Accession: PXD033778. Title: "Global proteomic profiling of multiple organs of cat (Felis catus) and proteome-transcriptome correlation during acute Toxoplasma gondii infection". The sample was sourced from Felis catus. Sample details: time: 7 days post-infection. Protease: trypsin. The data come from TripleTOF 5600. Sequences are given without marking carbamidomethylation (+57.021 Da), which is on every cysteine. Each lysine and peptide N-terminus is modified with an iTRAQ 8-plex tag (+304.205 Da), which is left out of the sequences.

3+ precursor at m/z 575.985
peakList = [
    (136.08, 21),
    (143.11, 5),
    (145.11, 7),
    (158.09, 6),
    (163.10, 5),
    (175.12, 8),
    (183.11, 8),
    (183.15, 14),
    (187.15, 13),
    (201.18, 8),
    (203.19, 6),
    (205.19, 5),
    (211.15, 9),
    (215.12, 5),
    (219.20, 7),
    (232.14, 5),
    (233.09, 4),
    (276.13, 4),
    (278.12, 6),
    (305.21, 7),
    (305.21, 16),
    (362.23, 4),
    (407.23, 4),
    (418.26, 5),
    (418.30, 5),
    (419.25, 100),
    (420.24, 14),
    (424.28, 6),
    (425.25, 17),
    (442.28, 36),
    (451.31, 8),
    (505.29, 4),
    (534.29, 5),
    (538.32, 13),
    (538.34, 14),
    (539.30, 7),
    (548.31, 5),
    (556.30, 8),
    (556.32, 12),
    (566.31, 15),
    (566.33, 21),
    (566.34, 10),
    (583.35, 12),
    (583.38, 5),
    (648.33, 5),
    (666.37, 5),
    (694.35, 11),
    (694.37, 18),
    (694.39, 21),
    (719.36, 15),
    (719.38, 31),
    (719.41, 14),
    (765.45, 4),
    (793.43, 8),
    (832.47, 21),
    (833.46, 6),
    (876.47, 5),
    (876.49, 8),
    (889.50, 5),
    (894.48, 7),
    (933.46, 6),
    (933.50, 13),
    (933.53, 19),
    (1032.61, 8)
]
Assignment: NFQVTIYNPLGR, secure, 99%
Elemental formula: C72[13C]7H124N21[15N]O21
Cleavages seen: 10 of 11
Protein match: Lysosomal alpha-mannosidase (MAN2B1, O46432)
Location: 511-522
Species: Felis catus
Measured neutral mass: 1724.933 Da
Annotation: 175.12: y1+, 232.14: y2+, 442.28: y4+, 556.32: y5+, 719.38: y6+, 832.47: y7+, 933.53: y8+, 419.25: b1+, 566.33: b2+, 694.37: b3+, 894.48: b5+, 158.09: y1-NH3+, 425.25: y4-NH3+, 539.30: y5-NH3+, 548.31: b2-H2O+, 876.49: b5-H2O+, 538.32: a2+, 183.15: PL-CO internal, 211.15: PL internal, 276.13: FQ internal, 136.08: immonium Y